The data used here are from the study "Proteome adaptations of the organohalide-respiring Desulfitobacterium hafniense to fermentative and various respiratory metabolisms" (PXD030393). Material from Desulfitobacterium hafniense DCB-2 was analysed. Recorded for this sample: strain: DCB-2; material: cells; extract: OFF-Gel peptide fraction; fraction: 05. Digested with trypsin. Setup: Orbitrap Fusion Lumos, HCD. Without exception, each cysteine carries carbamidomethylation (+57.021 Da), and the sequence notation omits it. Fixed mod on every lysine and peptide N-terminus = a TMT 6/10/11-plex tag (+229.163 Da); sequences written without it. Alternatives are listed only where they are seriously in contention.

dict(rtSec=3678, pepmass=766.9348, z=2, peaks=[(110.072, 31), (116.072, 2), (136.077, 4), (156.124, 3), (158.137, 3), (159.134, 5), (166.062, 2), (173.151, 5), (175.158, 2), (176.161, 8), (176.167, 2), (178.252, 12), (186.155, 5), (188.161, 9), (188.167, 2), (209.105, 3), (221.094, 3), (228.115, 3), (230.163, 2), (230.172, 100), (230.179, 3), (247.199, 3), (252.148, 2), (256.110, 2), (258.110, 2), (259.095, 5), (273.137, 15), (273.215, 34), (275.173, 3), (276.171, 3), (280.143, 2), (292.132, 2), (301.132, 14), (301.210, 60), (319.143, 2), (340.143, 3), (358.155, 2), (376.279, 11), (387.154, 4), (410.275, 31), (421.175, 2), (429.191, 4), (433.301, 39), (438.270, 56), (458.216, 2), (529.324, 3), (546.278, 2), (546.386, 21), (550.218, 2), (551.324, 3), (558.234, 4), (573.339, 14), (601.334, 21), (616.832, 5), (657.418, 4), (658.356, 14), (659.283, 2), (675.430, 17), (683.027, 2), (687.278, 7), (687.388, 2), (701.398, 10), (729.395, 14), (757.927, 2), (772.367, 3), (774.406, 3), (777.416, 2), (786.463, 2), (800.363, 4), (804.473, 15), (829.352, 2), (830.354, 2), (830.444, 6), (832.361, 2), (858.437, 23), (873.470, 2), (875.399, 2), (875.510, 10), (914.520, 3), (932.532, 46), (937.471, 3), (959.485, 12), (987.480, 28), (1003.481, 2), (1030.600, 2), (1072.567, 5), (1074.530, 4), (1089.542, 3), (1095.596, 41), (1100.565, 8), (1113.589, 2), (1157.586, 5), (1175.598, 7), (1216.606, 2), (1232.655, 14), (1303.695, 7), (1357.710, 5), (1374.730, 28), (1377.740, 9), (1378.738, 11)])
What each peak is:
y1: 376.279
y2: 433.301
y3: 546.386
y4: 675.430
y5: 804.473
y6: 875.510
y7: 932.532
y8: 1095.596
y9: 1232.655
y9^2+: 616.832
b1: 301.210
b2: 438.270
b3: 601.334
b4: 658.356
b5: 729.395
b6: 858.437
b7: 987.480
b8: 1100.565
b9: 1157.586
y4-H2O: 657.418
y5-H2O: 786.463
y7-H2O: 914.520
a1: 273.215
a2: 410.275
a3: 573.339
a5: 701.398
a6: 830.444
a7: 959.485
a8: 1072.567
precursor-H2O^2+: 757.927
YG internal: 221.094
GAE internal: 258.110
EE internal: 259.095
HY-CO internal: 273.137
YGA internal: 292.132
HY internal: 301.132
HYG internal: 358.155
GAEE internal: 387.154
YGAE internal: 421.175
HYGA internal: 429.191
Imm-H: 110.072
Imm-Y: 136.077
intact tag: 230.172
What it could be:
- AHYGAEEIGK	99%
Elemental formula: C63[13C]8H111N15[15N]2O20; Calculated monoisotopic mass: 1531.8400 Da; Precursor error: +9.8 ppm; Explained intensity: 77%; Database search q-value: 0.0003; Species: Desulfitobacterium hafniense; Observed mass: 1531.855 Da; Order not fixed by the main ion series: none